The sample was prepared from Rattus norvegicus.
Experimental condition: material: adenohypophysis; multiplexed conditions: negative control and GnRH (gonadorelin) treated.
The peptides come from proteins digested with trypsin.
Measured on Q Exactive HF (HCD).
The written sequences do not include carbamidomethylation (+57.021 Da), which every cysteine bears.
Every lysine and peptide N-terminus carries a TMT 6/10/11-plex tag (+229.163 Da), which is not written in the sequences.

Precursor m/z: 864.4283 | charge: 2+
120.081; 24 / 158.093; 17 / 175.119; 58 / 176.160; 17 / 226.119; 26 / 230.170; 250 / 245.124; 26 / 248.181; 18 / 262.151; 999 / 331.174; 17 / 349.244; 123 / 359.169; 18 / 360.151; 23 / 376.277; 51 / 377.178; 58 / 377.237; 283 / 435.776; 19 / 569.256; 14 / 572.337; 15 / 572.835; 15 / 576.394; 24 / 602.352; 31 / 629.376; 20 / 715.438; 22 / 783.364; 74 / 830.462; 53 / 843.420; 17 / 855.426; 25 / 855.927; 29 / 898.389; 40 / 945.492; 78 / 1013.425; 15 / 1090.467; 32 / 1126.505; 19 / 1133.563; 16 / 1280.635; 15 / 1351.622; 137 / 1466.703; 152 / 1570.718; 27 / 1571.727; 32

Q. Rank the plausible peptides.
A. FPQLDDTSFAN(deam)SR (0.99)

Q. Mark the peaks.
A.
- y1, 175.119
- y2, 262.151
- y3, 377.178
- y7, 783.364
- y8, 898.389
- y9, 1013.425
- y10, 1126.505
- y12, 1351.622
- b1, 377.237
- b3, 602.352
- b4, 715.438
- b5, 830.462
- b6, 945.492
- b8, 1133.563
- b9, 1280.635
- b11, 1466.703
- y1-NH3, 158.093
- y2-NH3, 245.124
- y3-H2O, 359.169
- y3-NH3, 360.151
- a1, 349.244
- p-H2O++, 855.426
- int. PQ, 226.119
- int. PQLDD, 569.256
- immonium F, 120.081
- whole tag, 230.170
- p-H2O++ isotope, 855.927

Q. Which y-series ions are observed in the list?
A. y1, y2, y3, y7, y8, y9, y10 and y12.

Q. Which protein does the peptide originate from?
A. Fatty acid synthase (Fasn, P12785), residues 1706 to 1718.

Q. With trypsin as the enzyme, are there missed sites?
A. Missed sites: 0.